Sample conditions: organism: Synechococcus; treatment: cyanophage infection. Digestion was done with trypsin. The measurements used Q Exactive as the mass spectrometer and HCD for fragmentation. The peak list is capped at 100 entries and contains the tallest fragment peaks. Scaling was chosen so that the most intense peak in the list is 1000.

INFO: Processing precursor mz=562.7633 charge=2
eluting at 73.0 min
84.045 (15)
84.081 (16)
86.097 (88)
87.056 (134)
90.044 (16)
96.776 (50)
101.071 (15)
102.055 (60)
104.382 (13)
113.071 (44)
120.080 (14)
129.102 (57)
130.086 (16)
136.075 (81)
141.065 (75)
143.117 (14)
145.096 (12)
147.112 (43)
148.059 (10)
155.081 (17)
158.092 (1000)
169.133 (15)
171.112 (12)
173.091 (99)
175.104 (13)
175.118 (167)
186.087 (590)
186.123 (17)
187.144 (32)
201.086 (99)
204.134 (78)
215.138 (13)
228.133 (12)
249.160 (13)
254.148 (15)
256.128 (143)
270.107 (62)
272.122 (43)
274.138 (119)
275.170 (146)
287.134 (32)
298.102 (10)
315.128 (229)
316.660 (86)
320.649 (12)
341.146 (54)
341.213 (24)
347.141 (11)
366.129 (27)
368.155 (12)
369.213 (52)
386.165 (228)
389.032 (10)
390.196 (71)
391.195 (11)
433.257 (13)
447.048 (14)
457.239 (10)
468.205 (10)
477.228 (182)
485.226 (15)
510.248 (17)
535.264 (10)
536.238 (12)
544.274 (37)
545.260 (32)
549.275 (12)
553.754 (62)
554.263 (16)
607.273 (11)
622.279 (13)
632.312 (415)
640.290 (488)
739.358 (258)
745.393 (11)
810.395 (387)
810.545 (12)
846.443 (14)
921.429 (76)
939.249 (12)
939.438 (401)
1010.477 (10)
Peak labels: y1 +K 147.11; y2 +G 204.13; y3 +A 275.17; y4 +D 390.20; y5 +S 477.23; y6 +Y 640.29; y6(2+) 320.65; y7 +V 739.36; y8 +A 810.40; y9 +E 939.44; y10 +A 1010.48; b2 +(cam)-GA 186.09; b3 +E 315.13; b4 +A 386.17; y1-H2O 129.10; y1-NH3 130.09; y2-H2O 186.12; y6-H2O 622.28; y9-H2O 921.43; b4-H2O 368.16; a1 87.06; a2 158.09; a3 287.13; p-H2O(2+) 553.75; int(AV-CO) 143.12; int(AV) 171.11; int(AE-CO) 173.09; int(AE) 201.09; int(AEA) 272.12; int(YSD) 366.13; imm(E-H2O) 84.05; imm(K-NH3) 84.08; imm(E) 102.06; imm(Y) 136.08
Putative peptide: (cam)-GAEAVYSDAGK
Reliability: likely
Neutral mass: 1123.512 Da